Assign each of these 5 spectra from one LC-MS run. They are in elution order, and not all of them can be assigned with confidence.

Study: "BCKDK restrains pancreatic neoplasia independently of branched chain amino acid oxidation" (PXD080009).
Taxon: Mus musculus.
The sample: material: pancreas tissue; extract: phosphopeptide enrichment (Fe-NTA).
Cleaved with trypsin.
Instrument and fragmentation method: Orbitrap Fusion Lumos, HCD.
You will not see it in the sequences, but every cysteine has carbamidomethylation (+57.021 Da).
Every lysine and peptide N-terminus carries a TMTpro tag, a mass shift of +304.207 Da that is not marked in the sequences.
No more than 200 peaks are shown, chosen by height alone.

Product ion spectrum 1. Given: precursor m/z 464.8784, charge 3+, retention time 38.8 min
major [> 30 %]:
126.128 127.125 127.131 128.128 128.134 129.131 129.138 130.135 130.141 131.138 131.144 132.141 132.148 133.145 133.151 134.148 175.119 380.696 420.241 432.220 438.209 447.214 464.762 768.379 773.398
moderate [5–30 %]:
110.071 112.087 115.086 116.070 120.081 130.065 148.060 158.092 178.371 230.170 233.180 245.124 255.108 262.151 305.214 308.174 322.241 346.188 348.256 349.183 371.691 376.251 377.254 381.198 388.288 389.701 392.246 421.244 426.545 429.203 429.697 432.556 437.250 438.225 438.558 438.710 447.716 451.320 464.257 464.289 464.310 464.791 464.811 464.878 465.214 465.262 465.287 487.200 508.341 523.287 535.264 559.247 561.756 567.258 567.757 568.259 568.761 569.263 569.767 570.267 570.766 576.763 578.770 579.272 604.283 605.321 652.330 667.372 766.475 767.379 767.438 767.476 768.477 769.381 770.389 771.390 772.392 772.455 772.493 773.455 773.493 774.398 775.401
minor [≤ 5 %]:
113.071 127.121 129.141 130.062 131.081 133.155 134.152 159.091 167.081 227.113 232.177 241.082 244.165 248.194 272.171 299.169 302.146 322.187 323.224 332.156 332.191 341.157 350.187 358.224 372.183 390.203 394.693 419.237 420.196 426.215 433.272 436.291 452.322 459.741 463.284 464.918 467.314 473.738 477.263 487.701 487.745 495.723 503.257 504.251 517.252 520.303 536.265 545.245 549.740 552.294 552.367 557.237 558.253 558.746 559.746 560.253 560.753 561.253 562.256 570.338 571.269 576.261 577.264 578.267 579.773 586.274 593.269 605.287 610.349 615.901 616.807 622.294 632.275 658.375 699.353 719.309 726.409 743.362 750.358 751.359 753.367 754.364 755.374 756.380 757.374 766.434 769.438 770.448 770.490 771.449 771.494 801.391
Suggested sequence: DDRS[Phospho]WSSR, 0.65; DDRSWS[Phospho]SR, 0.30
Positional isomers that this scan does not fully resolve.
Peak annotations (best match): 175.119: y1, 262.151: y2, 349.183: y3, 487.200: y7 2+, 420.241: b1, 535.264: b2, 346.188: b3 2+, 158.092: y1-NH3, 245.124: y2-NH3, 332.156: y3-NH3, 604.283: y5-H3PO4, 438.209: y7-H3PO4 2+, 517.252: b2-H2O, 380.696: b4-H3PO4 2+, 473.738: b5-H3PO4 2+, 557.237: b6-H2O 2+, 392.246: a1, 432.220: precursor-H3PO4 3+, 464.878: precursor 3+, 112.087: Imm-R-NH3, 159.091: Imm-W, 305.214: intact tag, 126.128: tag reporter, 127.121: tag reporter, 127.125: tag reporter, 127.131: tag reporter, 128.128: tag reporter, 128.134: tag reporter, 129.131: tag reporter, 129.138: tag reporter, 129.141: tag reporter, 130.135: tag reporter, 130.141: tag reporter, 131.138: tag reporter, 131.144: tag reporter, 132.141: tag reporter, 132.148: tag reporter, 133.145: tag reporter, 133.151: tag reporter, 133.155: tag reporter, 134.148: tag reporter, 134.152: tag reporter, 350.187: y3 M+1, 381.198: b4-H3PO4 2+ M+1, 421.244: b1 M+1, 432.556: precursor-H3PO4 3+ M+1, 438.710: y7-H3PO4 2+ M+1, 465.214: precursor 3+ M+1, 487.701: y7 2+ M+1, 536.265: b2 M+1, 605.287: y5-H3PO4 M+1

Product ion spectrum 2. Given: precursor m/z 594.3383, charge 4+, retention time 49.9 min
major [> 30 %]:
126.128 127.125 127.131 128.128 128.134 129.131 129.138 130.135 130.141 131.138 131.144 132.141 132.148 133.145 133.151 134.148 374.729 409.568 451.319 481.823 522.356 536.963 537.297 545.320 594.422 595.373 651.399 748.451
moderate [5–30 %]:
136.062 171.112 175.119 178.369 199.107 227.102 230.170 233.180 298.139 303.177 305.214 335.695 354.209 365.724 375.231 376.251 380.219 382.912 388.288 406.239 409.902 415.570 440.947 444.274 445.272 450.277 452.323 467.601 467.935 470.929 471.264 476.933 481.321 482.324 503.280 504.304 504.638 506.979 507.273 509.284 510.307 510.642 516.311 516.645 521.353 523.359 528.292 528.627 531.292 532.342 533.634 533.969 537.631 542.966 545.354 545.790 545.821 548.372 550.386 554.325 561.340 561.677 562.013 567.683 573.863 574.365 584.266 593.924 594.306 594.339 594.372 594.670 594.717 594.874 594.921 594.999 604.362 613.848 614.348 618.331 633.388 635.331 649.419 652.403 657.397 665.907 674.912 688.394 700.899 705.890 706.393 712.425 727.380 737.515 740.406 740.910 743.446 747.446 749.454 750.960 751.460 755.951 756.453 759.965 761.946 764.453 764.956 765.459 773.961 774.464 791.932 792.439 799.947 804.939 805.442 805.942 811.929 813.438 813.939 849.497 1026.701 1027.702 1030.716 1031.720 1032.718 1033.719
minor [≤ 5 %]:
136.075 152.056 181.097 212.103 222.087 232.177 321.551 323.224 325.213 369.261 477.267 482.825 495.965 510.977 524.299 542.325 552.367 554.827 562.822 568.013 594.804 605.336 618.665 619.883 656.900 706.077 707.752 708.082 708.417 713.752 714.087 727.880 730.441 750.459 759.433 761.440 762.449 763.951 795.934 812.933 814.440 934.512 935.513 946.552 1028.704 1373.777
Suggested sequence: KRS[Phospho]PSPSPTPEAK, 0.95
Peak annotations: 451.319: y1, 522.356: y2, 651.399: y3, 748.451: y4, 374.729: y4 2+, 849.497: y5, 946.552: y6, 737.515: b1, 369.261: b1 2+, 354.209: b3 3+, 415.570: b5 3+, 476.933: b7 3+, 509.284: b8 3+, 813.939: b9 2+, 542.966: b9 3+, 618.331: b11 3+, 633.388: y3-H2O, 730.441: y4-H2O, 365.724: y4-H2O 2+, 481.823: b3-H3PO4 2+, 573.863: b5-H3PO4 2+, 613.848: b5-H2O 2+, 665.907: b7-H3PO4 2+, 705.890: b7-H2O 2+, 764.956: b9-H3PO4 2+, 804.939: b9-H2O 2+, 594.339: precursor 4+, 171.112: internal-PT-CO, 181.097: internal-PT-H2O, 199.107: internal-PT, 227.102: internal-PE, 298.139: internal-PEA, 305.214: intact tag, 126.128: tag reporter, 127.125: tag reporter, 127.131: tag reporter, 128.128: tag reporter, 128.134: tag reporter, 129.131: tag reporter, 129.138: tag reporter, 130.135: tag reporter, 130.141: tag reporter, 131.138: tag reporter, 131.144: tag reporter, 132.141: tag reporter, 132.148: tag reporter, 133.145: tag reporter, 133.151: tag reporter, 134.148: tag reporter, 375.231: y4 2+ M+1, 452.323: y1 M+1, 477.267: b7 3+ M+1, 482.324: b3-H3PO4 2+ M+1, 482.825: b3-H3PO4 2+ M+2, 523.359: y2 M+1, 574.365: b5-H3PO4 2+ M+1, 614.348: b5-H2O 2+ M+1, 618.665: b11 3+ M+1, 652.403: y3 M+1, 706.393: b7-H2O 2+ M+1, 749.454: y4 M+1, 750.459: y4 M+2, 765.459: b9-H3PO4 2+ M+1, 805.442: b9-H2O 2+ M+1, 805.942: b9-H2O 2+ M+2, 814.440: b9 2+ M+1

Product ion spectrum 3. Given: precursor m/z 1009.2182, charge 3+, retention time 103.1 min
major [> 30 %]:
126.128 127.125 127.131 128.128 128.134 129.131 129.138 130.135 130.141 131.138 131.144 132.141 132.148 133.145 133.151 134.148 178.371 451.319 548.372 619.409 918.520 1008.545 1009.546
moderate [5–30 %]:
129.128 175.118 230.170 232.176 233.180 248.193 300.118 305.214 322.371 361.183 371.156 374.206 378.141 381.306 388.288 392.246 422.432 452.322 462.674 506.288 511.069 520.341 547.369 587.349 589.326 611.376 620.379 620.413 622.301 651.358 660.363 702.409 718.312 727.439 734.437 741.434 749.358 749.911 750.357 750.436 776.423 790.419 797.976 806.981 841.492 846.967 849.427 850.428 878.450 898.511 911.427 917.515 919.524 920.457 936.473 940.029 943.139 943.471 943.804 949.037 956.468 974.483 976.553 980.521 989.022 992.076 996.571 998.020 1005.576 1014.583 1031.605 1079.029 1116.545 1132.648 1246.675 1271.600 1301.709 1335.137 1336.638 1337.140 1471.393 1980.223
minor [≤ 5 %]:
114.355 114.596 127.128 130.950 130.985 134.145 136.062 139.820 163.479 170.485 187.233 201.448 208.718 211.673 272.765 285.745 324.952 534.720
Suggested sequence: SNT[Phospho]ISKPYISNTLPSDAPK, 0.80; SNTIS[Phospho]KPYISNTLPSDAPK, 0.15
Positional isomers that this scan does not fully resolve.
Peak annotations (best match): 451.319: y1, 548.372: y2, 619.409: y3, 734.437: y4, 918.520: y6, 1031.605: y7, 1132.648: y8, 392.246: b1, 506.288: b2, 660.363: b6 2+, 790.419: b8 2+, 846.967: b9 2+, 998.020: b12 2+, 1014.583: y7-NH3, 589.326: b3-H3PO4, 702.409: b4-H3PO4, 1301.709: b6-H2O, 611.376: b6-H3PO4 2+, 651.358: b6-H2O 2+, 741.434: b8-H3PO4 2+, 797.976: b9-H3PO4 2+, 841.492: b10-H3PO4 2+, 898.511: b11-H3PO4 2+, 949.037: b12-H3PO4 2+, 989.022: b12-H2O 2+, 1005.576: b13-H3PO4 2+, 976.553: precursor-H3PO4 3+, 300.118: internal-PSD, 371.156: internal-PSDA, 374.206: internal-PYI, 520.341: internal-SK, 305.214: intact tag, 126.128: tag reporter, 127.125: tag reporter, 127.128: tag reporter, 127.131: tag reporter, 128.128: tag reporter, 128.134: tag reporter, 129.128: tag reporter, 129.131: tag reporter, 129.138: tag reporter, 130.135: tag reporter, 130.141: tag reporter, 131.138: tag reporter, 131.144: tag reporter, 132.141: tag reporter, 132.148: tag reporter, 133.145: tag reporter, 133.151: tag reporter, 134.145: tag reporter, 134.148: tag reporter, 452.322: y1 M+1, 620.413: y3 M+1, 919.524: y6 M+1

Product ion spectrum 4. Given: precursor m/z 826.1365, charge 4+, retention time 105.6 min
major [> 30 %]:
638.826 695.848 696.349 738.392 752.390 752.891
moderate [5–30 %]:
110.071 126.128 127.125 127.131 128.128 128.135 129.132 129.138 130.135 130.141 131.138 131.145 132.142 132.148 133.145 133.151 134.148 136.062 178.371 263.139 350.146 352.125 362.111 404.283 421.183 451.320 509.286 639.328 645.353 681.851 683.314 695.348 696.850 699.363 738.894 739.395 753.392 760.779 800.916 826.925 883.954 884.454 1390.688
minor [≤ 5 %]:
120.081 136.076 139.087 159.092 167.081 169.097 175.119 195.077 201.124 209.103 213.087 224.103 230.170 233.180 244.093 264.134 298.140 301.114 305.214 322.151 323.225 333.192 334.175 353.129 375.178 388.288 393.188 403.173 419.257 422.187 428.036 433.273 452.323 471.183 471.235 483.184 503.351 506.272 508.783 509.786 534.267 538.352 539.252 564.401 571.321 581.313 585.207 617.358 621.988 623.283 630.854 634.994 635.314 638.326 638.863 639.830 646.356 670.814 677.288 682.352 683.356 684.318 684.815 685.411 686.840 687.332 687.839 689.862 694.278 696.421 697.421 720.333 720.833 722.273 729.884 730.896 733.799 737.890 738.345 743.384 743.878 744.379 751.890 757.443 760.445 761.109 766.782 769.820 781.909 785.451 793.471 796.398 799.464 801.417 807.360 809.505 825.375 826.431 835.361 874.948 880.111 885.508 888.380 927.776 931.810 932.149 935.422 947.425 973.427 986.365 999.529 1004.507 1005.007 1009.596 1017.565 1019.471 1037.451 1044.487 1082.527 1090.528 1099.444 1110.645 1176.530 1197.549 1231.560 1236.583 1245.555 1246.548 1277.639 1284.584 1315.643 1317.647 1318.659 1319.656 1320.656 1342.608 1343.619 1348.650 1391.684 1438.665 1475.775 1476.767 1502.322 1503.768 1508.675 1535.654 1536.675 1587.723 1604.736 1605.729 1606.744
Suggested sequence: VVGGRENGSDNLPPS[Phospho]PGSGDQTLPDHAPF, 0.90
Peak annotations: 263.139: y2, 334.175: y3, 471.235: y4, 683.314: y6, 796.398: y7, 1197.549: y11, 1284.584: y12, 1438.665: y14, 404.283: b1, 503.351: b2, 695.348: b11 2+, 751.890: b12 2+, 1604.736: y16-H3PO4, 885.508: b6-NH3, 686.840: b11-NH3 2+, 743.384: b12-NH3 2+, 1044.487: b18-NH3 2+, 110.071: Imm-H, 120.081: Imm-F, 305.214: intact tag, 126.128: tag reporter, 127.125: tag reporter, 127.131: tag reporter, 128.128: tag reporter, 128.135: tag reporter, 129.132: tag reporter, 129.138: tag reporter, 130.135: tag reporter, 130.141: tag reporter, 131.138: tag reporter, 131.145: tag reporter, 132.142: tag reporter, 132.148: tag reporter, 133.145: tag reporter, 133.151: tag reporter, 134.148: tag reporter, 684.318: y6 M+1, 1605.729: y16-H3PO4 M+1, 1606.744: y16-H3PO4 M+2

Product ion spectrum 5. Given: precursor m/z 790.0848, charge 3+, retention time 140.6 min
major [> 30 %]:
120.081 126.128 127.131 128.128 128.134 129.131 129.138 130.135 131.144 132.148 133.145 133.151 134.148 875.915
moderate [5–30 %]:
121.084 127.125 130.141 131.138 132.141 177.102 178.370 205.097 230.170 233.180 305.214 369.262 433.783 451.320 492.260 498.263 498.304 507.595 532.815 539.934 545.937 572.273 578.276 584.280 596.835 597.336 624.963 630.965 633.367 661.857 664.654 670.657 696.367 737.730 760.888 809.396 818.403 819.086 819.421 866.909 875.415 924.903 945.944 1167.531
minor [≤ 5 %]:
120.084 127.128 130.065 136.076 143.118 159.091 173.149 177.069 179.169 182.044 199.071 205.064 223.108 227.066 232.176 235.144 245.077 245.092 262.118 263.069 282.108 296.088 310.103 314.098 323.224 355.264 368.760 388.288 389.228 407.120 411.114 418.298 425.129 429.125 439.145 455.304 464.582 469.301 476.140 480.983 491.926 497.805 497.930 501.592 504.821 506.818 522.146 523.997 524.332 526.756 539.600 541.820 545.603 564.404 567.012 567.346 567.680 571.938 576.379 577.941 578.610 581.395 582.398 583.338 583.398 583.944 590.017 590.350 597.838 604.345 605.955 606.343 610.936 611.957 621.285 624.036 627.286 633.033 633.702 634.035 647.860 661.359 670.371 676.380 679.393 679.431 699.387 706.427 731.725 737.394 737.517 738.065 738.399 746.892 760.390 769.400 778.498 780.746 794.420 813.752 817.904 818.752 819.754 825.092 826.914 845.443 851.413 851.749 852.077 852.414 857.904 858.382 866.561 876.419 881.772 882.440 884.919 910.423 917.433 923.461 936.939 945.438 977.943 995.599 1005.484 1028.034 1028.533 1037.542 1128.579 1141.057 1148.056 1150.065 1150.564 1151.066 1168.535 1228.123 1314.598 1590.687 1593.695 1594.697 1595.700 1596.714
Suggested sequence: LSSSDEEDFLYVDIK, 0.99
Peak annotations: 451.320: y1, 564.404: y2, 679.431: y3, 778.498: y4, 418.298: b1, 679.393: b4, 794.420: b5, 923.461: b6, 1167.531: b8, 1314.598: b9, 120.081: Imm-F, 136.076: Imm-Y, 305.214: intact tag, 126.128: tag reporter, 127.125: tag reporter, 127.128: tag reporter, 127.131: tag reporter, 128.128: tag reporter, 128.134: tag reporter, 129.131: tag reporter, 129.138: tag reporter, 130.135: tag reporter, 130.141: tag reporter, 131.138: tag reporter, 131.144: tag reporter, 132.141: tag reporter, 132.148: tag reporter, 133.145: tag reporter, 133.151: tag reporter, 134.148: tag reporter, 121.084: Imm-F M+1, 1168.535: b8 M+1